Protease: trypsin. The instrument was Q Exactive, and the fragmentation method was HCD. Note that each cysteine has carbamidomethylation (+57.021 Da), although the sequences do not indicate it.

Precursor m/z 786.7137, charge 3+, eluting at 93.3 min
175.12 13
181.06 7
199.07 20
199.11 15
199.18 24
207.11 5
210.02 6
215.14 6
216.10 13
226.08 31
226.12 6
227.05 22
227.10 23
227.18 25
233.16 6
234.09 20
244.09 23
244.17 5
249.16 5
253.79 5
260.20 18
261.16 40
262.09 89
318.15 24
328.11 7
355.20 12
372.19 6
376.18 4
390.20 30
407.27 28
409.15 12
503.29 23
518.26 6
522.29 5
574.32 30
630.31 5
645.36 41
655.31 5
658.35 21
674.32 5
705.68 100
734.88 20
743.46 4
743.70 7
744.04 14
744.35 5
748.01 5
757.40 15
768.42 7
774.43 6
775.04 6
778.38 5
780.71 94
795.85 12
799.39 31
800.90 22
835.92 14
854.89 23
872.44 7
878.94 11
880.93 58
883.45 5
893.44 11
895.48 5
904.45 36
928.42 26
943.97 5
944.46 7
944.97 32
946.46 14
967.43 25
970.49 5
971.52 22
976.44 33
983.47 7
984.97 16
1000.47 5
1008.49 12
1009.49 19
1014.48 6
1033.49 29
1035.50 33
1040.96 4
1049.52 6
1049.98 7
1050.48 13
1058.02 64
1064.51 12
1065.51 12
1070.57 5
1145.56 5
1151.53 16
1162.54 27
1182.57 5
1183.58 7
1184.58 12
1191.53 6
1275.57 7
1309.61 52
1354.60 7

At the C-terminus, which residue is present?
Lysine (K)

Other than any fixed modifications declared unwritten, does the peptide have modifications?
No reportable modification.

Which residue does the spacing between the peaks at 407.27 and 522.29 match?
The difference is 115.02, which corresponds to aspartate (D), residue mass 115.03.

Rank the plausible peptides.
ENPEKYEGGREVSDFVDFIK
ID confidence: secure

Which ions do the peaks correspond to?
260.20 y2, 407.27 y3, 522.29 y4, 768.42 y6, 883.45 y7, 970.49 y8, 734.88 y13 2+, 799.39 y14 2+, 880.93 y15 2+, 944.97 y16 2+, 1009.49 y17 2+, 1058.02 y18 2+, 705.68 y18 3+, 743.70 y19 3+, 244.09 b2, 795.85 b14 2+, 976.44 b17 2+, 1049.98 b18 2+, 1049.52 y18-NH3 2+, 226.08 b2-H2O, 967.43 b17-H2O 2+, 1040.96 b18-H2O 2+, 216.10 a2, 780.71 parent-H2O 3+, 355.20 internal PEK, 376.18 internal DFI, 518.26 internal PEKY, 744.04 y19 3+ isotope, 1050.48 b18 2+ isotope